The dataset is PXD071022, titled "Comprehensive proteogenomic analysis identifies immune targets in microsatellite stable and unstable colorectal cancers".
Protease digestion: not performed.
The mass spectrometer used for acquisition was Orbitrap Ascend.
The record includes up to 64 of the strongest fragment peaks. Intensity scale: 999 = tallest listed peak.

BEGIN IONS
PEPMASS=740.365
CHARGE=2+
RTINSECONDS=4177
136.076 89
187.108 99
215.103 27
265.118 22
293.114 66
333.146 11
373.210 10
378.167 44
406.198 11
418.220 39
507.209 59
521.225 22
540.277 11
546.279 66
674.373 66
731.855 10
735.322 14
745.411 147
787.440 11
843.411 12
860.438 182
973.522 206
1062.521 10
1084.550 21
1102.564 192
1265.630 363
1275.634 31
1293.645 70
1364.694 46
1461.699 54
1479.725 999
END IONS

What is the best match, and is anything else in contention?
1. DVYELDAKQGRW | firm

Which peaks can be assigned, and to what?
imm. Y	136.076
a2	187.108
b2	215.103
int(YE-CO)	265.118
int(YE)	293.114
y6^2	373.210
b3	378.167
int(YEL)	406.198
y3	418.220
b4	507.209
int(YELD)	521.225
y4	546.279
y5	674.373
p-NH3^2	731.855
b6	735.322
y6	745.411
y7-NH3	843.411
y7	860.438
y8	973.522
b9	1062.521
y9-H2O	1084.550
y9	1102.564
y10	1265.630
b11	1275.634
y11	1364.694
p	1479.725

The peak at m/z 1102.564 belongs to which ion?
m/z 1102.564: y9, the last 9 residues (ELDAKQGRW), charge 1+.

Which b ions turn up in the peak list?
b2, b3, b4, b6, b9 and b11.

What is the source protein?
Acid ceramidase (ASAH1, Q13510), residues 303 to 314.